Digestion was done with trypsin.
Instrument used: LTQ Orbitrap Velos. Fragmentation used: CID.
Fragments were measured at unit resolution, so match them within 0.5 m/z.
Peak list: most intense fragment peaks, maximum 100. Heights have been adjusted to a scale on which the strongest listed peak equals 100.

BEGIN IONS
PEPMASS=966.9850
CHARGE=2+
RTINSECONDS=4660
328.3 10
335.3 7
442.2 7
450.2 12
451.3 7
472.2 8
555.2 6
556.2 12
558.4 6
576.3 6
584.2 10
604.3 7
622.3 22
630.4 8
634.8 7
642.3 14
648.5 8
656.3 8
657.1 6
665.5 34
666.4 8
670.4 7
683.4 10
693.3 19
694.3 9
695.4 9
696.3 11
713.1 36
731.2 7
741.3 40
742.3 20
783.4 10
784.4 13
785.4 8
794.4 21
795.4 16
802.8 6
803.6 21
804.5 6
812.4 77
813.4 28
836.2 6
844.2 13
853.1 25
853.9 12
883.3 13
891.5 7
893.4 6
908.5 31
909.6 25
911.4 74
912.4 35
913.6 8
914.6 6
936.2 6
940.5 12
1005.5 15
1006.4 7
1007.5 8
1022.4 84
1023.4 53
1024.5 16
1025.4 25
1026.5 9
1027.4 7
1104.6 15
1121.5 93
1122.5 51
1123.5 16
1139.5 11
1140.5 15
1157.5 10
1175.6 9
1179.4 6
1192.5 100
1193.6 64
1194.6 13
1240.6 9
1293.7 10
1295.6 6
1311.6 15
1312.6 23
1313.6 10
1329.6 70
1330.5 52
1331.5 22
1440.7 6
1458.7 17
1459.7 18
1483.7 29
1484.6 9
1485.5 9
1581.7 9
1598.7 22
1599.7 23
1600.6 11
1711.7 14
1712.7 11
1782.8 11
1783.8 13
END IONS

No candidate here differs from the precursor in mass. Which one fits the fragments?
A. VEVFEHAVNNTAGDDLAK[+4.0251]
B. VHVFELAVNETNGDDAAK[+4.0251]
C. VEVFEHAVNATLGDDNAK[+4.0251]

Choice A, VEVFEHAVNNTAGDDLAK[+4.0251].

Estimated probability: 99%
Peak identities:
y3	335.3
y4	450.2
a5	576.3
y6	622.3
y13 2+	665.5
y7	693.3
y7 M+1	694.3
b6	741.3
b6 M+1	742.3
a7	784.4
y8	794.4
y15 2+	803.6
b7	812.4
b7 M+1	813.4
y16 2+	853.1
y9-NH3	891.5
b8-H2O	893.4
y9	908.5
b8	911.4
b8 M+1	912.4
y10-NH3	1005.5
y10-NH3 M+1	1006.4
b9-H2O	1007.5
y10	1022.4
y10 M+1	1023.4
b9	1025.4
b9 M+1	1026.5
y11	1121.5
y11 M+1	1122.5
b10	1139.5
y12	1192.5
y12 M+1	1193.6
b11	1240.6
b12	1311.6
y13-NH3	1312.6
y13-NH3 M+1	1313.6
y13	1329.6
y13 M+1	1330.5
y14-H2O	1440.7
y14	1458.7
y14 M+1	1459.7
b14	1483.7
b14 M+1	1484.6
b15-NH3	1581.7
b15	1598.7
b15 M+1	1599.7
b16	1711.7
b16 M+1	1712.7
b17	1782.8
b17 M+1	1783.8